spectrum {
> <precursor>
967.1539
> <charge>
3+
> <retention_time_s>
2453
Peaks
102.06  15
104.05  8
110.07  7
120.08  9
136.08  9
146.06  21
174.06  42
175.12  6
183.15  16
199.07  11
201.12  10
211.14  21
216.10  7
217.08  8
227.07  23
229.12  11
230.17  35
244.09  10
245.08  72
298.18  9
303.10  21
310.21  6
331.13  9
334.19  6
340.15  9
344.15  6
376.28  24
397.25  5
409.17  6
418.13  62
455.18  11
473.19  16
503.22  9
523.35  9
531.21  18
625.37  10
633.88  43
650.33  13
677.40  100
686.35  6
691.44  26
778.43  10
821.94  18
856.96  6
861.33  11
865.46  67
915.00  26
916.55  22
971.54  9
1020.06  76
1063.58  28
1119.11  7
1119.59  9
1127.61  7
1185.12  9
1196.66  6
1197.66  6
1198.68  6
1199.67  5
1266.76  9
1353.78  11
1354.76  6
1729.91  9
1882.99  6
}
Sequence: (ac)-MEDLDQSPLVSSSDSPPRPQPAFK(tmt)
Chance of being right: 0.99
PTMs: acetylation on the N-terminus and a TMT 6/10/11-plex tag on K24
Elemental formula: C123[13C]4H200N31[15N]O43S
Error: +4.4 ppm
Species: Homo sapiens
Neutral mass: 2898.440 Da
Peak identities: 102.06 -> E immonium, 104.05 -> M immonium, 120.08 -> F immonium, 146.06 -> a1, 174.06 -> b1, 183.15 -> int. PL-CO, 201.12 -> int. DL-CO, 211.14 -> int. PL, 216.10 -> int. QS, 217.08 -> int. ED-CO, 227.07 -> int. ED-H2O, 229.12 -> int. DL, 230.17 -> cleaved tag, 244.09 -> int. DQ, 245.08 -> int. ED, 298.18 -> int. SPL, 303.10 -> b2, 310.21 -> int. PLV, 331.13 -> int. DQS, 344.15 -> int. DLD, 376.28 -> y1, 397.25 -> int. SPLV, 418.13 -> b3, 473.19 -> int. EDLD, 503.22 -> a4, 523.35 -> y2, 531.21 -> b4, 625.37 -> y9-NH3^2, 633.88 -> y9^2, 677.40 -> y10^2, 691.44 -> y4, 778.43 -> y12^2, 821.94 -> y13^2, 861.33 -> b7, 865.46 -> y14^2, 915.00 -> y15^2, 916.55 -> y6, 971.54 -> y16^2, 1020.06 -> y17^2, 1063.58 -> y18^2, 1127.61 -> y19^2, 1185.12 -> y20^2, 1266.76 -> y9, 1353.78 -> y10, 1729.91 -> y14

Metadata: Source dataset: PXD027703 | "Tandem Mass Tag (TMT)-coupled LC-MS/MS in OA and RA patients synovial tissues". The sample was obtained from Homo sapiens. Experimental condition: run type: fraction series; material: synovial tissue; mixed groups: rheumatoid arthritis pools and osteoarthritis pools; extract: high pH reversed-phase peptide fraction. Protein digestion was performed with trypsin. Spectra were recorded on Q Exactive using HCD fragmentation.